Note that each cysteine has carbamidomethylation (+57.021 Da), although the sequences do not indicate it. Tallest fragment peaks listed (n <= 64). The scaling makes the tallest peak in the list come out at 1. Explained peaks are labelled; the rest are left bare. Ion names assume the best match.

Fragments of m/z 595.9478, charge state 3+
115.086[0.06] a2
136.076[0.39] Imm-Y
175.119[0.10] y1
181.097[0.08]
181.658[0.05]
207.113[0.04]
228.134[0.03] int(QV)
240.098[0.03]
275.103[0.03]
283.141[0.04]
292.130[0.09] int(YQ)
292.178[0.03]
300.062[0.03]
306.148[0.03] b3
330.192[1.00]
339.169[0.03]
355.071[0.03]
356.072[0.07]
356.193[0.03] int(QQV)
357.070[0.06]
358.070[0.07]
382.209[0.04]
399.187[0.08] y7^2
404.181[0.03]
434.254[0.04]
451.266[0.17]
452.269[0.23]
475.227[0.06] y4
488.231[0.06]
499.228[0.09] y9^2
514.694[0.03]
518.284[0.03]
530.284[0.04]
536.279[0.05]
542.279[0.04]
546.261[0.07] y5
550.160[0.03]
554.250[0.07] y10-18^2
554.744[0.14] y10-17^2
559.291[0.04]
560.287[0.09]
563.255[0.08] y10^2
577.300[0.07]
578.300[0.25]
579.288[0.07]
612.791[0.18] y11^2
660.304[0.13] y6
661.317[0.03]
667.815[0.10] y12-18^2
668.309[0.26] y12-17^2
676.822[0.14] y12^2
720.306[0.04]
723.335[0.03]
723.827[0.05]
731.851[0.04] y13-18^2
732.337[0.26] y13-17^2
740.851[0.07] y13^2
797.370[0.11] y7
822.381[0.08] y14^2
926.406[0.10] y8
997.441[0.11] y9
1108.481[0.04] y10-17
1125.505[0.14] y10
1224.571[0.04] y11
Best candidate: AAYQQVQAEHNAANDR - near certain, 99%
Modified residues: none | Precursor error: +1.4 ppm | Bond coverage: 12 of 15 | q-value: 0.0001 | Protein: Uncharacterized protein Rv2229c (Rv2229c, P9WLH3) | Residues whose order the peaks leave open: A13-D15

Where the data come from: The analysed material came from Mycobacterium tuberculosis H37Rv. Digestion: trypsin. Instrument: Orbitrap Eclipse.